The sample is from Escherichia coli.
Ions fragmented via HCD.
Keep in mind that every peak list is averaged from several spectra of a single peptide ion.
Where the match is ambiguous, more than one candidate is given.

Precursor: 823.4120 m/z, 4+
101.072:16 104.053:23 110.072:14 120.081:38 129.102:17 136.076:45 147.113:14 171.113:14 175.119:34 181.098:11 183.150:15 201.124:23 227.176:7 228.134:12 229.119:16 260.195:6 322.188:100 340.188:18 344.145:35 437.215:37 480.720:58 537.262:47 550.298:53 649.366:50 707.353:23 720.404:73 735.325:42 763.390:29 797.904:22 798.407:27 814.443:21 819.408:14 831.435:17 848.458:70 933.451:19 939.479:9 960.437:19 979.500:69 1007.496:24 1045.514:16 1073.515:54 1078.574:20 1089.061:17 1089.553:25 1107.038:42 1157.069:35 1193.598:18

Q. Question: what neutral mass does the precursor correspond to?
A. In daltons, 3289.619, from (m/z − 1.00728) × 4.

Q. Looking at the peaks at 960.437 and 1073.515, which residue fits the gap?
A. The observed gap, 113.078, agrees with the residue mass of leucine or isoleucine (L/I), 113.084.

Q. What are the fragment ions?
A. 175.12 y1; 322.19 y2; 437.22 y3; 550.30 y4; 649.37 y5; 720.40 y6; 848.46 y7; 979.50 y8; 1078.57 y9; 1193.60 y10; 229.12 b3(2+); 735.33 b5; 960.44 b7; 480.72 b7(2+); 1073.52 b8; 537.26 b8(2+); 763.39 b12(2+); 1107.04 b19(2+); 831.44 y7-NH3; 797.90 b13-H2O(2+); 1045.51 a8; 171.11 int AV; 201.12 int LS; 340.19 int PIE; 101.07 immonium Q; 104.05 immonium M; 110.07 immonium H; 120.08 immonium F; 136.08 immonium Y; 798.41 b13-H2O(2+) 13C

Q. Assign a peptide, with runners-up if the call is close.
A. YRHDYPQLPIELSVGNSQDVMQAVLDFR, probability 99%

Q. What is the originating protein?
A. Uncharacterized HTH-type transcriptional regulator YeiE (yeiE, P0ACR4), residues 111 to 138.

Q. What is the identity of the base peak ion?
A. m/z 322.188 is y2: the last 2 residues (FR), charge 1+.

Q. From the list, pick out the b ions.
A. b3, b5, b7, b8, b12 and b19.